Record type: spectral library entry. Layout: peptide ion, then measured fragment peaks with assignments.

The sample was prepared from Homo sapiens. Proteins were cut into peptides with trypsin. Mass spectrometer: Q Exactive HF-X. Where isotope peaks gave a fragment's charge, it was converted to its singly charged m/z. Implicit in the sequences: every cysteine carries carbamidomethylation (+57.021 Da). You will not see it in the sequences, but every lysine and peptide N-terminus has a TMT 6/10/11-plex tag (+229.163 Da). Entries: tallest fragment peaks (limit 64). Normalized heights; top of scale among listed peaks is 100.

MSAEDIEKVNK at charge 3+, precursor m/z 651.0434
Masse 110.071 Int. 3
Masse 173.150 Int. 3
Masse 175.119 Int. 6
Masse 176.160 Int. 2
Masse 186.153 Int. 2
Masse 188.160 Int. 3
Masse 230.170 Int. 42 "cleaved tag"
Masse 287.191 Int. 3
Masse 333.215 Int. 3 "a1"
Masse 361.210 Int. 5 "b1"
Masse 372.281 Int. 2
Masse 376.276 Int. 9 "y1"
Masse 400.276 Int. 3
Masse 448.243 Int. 3 "b2"
Masse 473.328 Int. 2
Masse 487.308 Int. 9
Masse 490.319 Int. 6 "y2"
Masse 504.334 Int. 4
Masse 572.325 Int. 2
Masse 572.397 Int. 3
Masse 589.388 Int. 5 "y3"
Masse 600.392 Int. 12
Masse 603.403 Int. 4
Masse 648.324 Int. 3 "b4"
Masse 684.313 Int. 5
Masse 701.340 Int. 10
Masse 702.472 Int. 2
Masse 763.350 Int. 13 "b5"
Masse 814.424 Int. 2
Masse 876.435 Int. 2 "b6"
Masse 901.457 Int. 4
Masse 946.646 Int. 7 "y4"
Masse 975.604 Int. 2
Masse 1003.593 Int. 4
Masse 1005.477 Int. 3 "b7"
Masse 1030.643 Int. 2
Masse 1071.562 Int. 2
Masse 1075.689 Int. 3 "y5"
Masse 1122.667 Int. 5
Masse 1144.601 Int. 22
Masse 1150.663 Int. 7
Masse 1188.772 Int. 13 "y6"
Masse 1221.737 Int. 2
Masse 1230.710 Int. 4
Masse 1249.731 Int. 8
Masse 1300.729 Int. 100
Masse 1303.800 Int. 2 "y7"
Masse 1305.676 Int. 2
Masse 1334.741 Int. 3 "a8"
Masse 1348.801 Int. 3
Masse 1362.736 Int. 5 "b8"
Masse 1461.802 Int. 3 "b9"
Masse 1575.839 Int. 3 "b10"
Masse 1590.913 Int. 7 "y10"
Masse 1593.858 Int. 4
Masse 1635.856 Int. 4
Masse 1639.872 Int. 3
Masse 1642.871 Int. 2
Masse 1721.951 Int. 5
Masse 1775.967 Int. 6
Masse 1778.976 Int. 4
Masse 1793.986 Int. 63
Masse 1933.101 Int. 3
Masse 1950.112 Int. 45
Estimated confidence: 0.99